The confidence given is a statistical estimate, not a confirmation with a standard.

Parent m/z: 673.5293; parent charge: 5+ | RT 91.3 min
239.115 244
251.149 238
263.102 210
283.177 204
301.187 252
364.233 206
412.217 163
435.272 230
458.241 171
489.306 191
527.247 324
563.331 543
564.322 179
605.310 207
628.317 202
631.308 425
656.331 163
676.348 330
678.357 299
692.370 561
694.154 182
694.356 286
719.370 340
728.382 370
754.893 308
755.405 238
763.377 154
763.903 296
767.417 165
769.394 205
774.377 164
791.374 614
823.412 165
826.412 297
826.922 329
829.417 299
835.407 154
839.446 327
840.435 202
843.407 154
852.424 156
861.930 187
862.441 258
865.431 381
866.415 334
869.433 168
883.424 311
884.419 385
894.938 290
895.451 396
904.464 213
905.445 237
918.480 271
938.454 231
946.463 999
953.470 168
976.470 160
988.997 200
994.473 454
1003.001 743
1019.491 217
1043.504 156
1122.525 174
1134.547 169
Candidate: STWRFHLDLTHPVEDGIFDSGNFEQFLR - fairly confident, 90%
Modifications: none; Calculated mass: 3362.6109 Da; Intensity explained: 24%; Cleavages seen: 7 of 27; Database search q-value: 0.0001; From protein: Ribosomal protein eL22-like 1 (Rpl22l1, Q9D7S7); Position in protein: 12-39; Taxon: Mus musculus; Neutral mass: 3362.610 Da; Order taken from the database: S1-D8, L9-G16, F18-N22, F26-R28
Ions assigned:
435.272	y(3)
563.331	y(4)
631.308	b(16)^3+
692.370	y(5)
774.377	y(20)^3+
839.446	y(6)
946.463	b(16)^2+
976.470	y(17)-H2O^2+
1003.001	b(17)^2+
1043.504	b(8)

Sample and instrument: The sample under study is from Mus musculus. Recorded for this sample: strain: NRAS-mutated mouse melanoma cells; material: cultured melanoma cells; medium: HAM F-12 with 10% fetal bovine serum; extract: anti-ARAF immunoprecipitation, on-bead tryptic digest. enzyme=trypsin. Instrument = Q Exactive HF-X; fragmentation = HCD.